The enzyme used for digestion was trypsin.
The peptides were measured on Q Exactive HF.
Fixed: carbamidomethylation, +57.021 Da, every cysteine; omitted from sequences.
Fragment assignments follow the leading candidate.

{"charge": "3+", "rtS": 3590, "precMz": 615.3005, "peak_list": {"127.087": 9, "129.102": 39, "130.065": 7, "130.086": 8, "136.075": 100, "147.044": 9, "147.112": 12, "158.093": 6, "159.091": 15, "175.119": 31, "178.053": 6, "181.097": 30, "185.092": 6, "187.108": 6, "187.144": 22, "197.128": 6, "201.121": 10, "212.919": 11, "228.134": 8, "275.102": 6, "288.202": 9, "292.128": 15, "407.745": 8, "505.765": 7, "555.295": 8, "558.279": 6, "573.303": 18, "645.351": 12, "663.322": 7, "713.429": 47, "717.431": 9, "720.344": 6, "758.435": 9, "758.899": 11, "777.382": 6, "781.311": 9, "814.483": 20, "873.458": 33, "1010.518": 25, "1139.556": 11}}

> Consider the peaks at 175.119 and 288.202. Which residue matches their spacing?
gap=113.083; residue=leucine or isoleucine (L/I); residue mass=113.084

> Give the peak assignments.
y1 175.119
y2 288.202
y6 713.429
y7 873.458
y8 1010.518
y8++ 505.765
y9 1139.556
y10++ 663.322
y11++ 720.344
b2 292.128
y1-NH3 158.093
b2-NH3 275.102
int(PS) 185.092
int(LN) 228.134
imm. Y 136.075
imm. W 159.091

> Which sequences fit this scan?
YQLNWEHCPSQLLR, probability 99%

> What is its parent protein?
TROVE domain-containing protein (DPMN_100684, A0A9D4LGC6), residues 300 to 313 (other genes whose proteins hold it: 1).

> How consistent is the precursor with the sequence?
Using the theoretical m/z of 615.3018, one obtains an error of -2.1 ppm.

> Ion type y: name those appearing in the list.
y1, y2, y6, y7, y8, y9, y10 and y11.